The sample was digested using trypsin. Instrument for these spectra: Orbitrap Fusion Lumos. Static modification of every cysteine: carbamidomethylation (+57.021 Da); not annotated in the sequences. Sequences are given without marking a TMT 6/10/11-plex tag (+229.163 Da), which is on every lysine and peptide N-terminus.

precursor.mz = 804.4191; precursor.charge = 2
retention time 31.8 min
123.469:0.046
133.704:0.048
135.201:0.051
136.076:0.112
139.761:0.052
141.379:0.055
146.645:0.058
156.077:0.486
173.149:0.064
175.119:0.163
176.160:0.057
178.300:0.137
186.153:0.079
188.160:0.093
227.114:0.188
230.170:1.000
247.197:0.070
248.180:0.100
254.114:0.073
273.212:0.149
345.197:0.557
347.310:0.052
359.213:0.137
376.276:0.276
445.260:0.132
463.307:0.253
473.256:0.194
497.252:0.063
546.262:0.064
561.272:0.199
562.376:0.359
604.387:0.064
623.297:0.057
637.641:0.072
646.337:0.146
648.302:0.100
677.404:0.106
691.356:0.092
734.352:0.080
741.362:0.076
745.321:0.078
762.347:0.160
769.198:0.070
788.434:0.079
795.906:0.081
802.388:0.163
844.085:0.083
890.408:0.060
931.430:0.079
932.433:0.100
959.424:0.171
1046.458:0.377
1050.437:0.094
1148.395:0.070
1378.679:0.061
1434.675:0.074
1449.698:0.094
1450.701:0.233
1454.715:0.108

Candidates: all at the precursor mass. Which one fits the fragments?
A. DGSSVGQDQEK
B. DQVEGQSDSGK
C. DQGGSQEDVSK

Chosen: C (DQGGSQEDVSK).

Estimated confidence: 99%
Peak assignments: 230.170 (intact tag) | 345.197 (b1) | 376.276 (y1) | 445.260 (a2) | 463.307 (y2) | 473.256 (b2) | 562.376 (y3) | 677.404 (y4) | 788.434 (y5-H2O) | 795.906 (precursor-NH3^2) | 802.388 (b6) | 931.430 (b7) | 1046.458 (b8)